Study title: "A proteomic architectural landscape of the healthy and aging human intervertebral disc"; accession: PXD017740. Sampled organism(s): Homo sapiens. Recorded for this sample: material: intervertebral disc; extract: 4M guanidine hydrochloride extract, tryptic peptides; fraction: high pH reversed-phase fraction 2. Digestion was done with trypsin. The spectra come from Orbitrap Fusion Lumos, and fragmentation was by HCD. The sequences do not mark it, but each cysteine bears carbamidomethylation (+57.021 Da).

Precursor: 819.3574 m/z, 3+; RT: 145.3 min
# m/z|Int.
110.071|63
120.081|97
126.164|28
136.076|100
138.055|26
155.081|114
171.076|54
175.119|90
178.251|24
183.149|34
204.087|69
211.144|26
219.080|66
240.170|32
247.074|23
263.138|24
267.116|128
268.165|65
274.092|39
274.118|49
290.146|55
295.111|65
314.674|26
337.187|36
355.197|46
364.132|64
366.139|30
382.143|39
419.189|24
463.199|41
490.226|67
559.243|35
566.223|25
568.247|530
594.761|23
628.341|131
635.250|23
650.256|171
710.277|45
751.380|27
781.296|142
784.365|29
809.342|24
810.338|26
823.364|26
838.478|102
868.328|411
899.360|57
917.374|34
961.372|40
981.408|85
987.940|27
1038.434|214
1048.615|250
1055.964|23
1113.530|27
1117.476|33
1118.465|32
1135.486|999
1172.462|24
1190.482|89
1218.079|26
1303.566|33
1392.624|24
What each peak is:
175.12,y1+
290.15,y2+
419.19,y3+
490.23,y4+
650.26,y5+
781.30,y6+
868.33,y7+
981.41,y8+
1038.43,y9+
1135.49,y10+
568.25,y10++
1392.62,y13+
295.11,b2+
382.14,b3+
917.37,b8+
1117.48,y10-H2O+
1118.47,y10-NH3+
559.24,y10-H2O++
364.13,b3-H2O+
463.20,b4-H2O+
635.25,b6-H2O+
899.36,b8-H2O+
1190.48,b11-H2O+
1303.57,b12-H2O+
267.12,a2+
155.08,internal PG
183.15,internal LP-CO
211.14,internal LP
219.08,internal SM
268.17,internal LPG
355.20,internal GSLP
120.08,F immonium
136.08,Y immonium
Leading candidate: MYSVN(deam)GYTFGSLPGLSMCAEDR
Confidence: 90%
Calculated mass: 2455.0494 Da | Intensity explained: 74% | Taxon: Homo sapiens | Stretches of unproven order: M1-Y2, V4-T8, G10-L12